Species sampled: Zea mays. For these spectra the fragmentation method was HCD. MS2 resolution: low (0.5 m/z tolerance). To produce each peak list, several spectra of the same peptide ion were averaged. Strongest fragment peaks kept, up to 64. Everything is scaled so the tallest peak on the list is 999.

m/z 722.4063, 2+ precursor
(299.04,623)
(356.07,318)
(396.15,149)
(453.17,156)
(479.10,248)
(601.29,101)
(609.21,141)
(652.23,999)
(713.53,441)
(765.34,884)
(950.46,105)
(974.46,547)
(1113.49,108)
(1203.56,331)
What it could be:
1. KLVEGIEDTVGVGK [60%]
2. another sequence or form [40%]
What each peak is:
ion	m/z
b4-NH3	453.17
y10-H2O(2+)	479.10
precursor-H2O(2+)	713.53
y10	974.46
a11	1113.49